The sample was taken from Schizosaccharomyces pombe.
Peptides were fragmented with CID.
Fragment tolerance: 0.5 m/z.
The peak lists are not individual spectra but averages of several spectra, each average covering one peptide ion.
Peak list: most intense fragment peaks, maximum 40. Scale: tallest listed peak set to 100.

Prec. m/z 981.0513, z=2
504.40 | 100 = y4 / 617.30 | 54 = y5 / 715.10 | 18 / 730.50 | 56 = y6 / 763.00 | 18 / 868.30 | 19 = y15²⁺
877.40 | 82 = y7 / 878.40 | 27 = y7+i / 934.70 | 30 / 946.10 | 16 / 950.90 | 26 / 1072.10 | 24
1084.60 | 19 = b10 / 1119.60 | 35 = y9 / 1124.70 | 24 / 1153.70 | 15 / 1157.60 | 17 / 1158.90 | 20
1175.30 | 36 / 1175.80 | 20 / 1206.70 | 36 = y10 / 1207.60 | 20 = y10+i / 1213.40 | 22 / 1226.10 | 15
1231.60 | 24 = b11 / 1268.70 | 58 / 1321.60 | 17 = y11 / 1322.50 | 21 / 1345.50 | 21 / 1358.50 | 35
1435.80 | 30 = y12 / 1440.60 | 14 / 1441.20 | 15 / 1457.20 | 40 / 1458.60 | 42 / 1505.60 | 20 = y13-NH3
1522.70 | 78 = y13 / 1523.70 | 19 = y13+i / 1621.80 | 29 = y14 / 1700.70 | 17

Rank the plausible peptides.
LILVSNDSEIFLIELSR
Confidence: 99%

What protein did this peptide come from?
U3 small nucleolar RNA-associated protein 4 (utp4, O60161), residues 443 to 459.

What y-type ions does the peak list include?
y4, y5, y6, y7, y9, y10, y11, y12, y13, y14 and y15.

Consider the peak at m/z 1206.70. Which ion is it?
m/z 1206.70 corresponds to y10, i.e. the last 10 residues (SEIFLIELSR), charge 1+.

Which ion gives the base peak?
The peak at m/z 504.40 belongs to y4, i.e. the last 4 residues (ELSR), charge 1+.